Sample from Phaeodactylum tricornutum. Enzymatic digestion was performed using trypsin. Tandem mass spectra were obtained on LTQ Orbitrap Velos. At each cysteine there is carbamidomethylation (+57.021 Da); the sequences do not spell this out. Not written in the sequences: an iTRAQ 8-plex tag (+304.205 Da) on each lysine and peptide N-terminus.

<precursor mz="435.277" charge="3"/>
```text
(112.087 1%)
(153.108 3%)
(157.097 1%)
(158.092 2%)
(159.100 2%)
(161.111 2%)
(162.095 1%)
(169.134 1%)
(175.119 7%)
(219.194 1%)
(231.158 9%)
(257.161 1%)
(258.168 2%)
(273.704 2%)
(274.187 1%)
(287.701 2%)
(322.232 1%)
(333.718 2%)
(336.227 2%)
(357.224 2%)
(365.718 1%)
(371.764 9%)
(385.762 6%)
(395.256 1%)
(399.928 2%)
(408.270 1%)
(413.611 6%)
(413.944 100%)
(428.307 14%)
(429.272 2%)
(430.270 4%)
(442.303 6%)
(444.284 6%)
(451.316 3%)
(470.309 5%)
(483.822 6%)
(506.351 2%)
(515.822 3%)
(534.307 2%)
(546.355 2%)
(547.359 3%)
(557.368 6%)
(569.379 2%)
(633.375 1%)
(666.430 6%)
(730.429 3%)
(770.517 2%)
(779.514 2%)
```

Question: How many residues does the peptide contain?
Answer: Residues: 8.

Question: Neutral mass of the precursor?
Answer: The m/z less the proton mass (1.00728), all multiplied by 3, is 1302.809 Da.

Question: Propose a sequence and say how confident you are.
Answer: RLPVIM(+15.99)VR
Probability correct: 99%

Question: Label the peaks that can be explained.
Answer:
175.119 → y1 +R
274.187 → y2 +V
534.307 → y4 +IM(+15.99)
633.375 → y5 +V
730.429 → y6 +P
365.718 → y6^2
231.158 → b1^2 +R
287.701 → b2^2 +L
336.227 → b3^2 +P
770.517 → b4 +V
385.762 → b4^2
442.303 → b5^2 +I
515.822 → b6^2 +M(+15.99)
158.092 → y1-NH3
257.161 → y2-NH3
357.224 → y3-CH4SO
470.309 → y4-CH4SO
569.379 → y5-CH4SO
666.430 → y6-CH4SO
333.718 → y6-CH4SO^2
779.514 → y7-CH4SO
557.368 → b2-NH3
413.944 → parent-CH4SO^3
429.272 → parent-H2O^3
112.087 → imm. R-NH3

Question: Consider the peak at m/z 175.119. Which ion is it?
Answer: m/z 175.119 is due to y1, that is, the last residue (R), charge 1+.

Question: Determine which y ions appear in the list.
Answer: y1, y2, y4, y5 and y6.

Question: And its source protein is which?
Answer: U3 small nucleolar ribonucleoprotein protein IMP3 (PTTT1_LOCUS30754, A0A8J9X4X4), residues 108 to 115.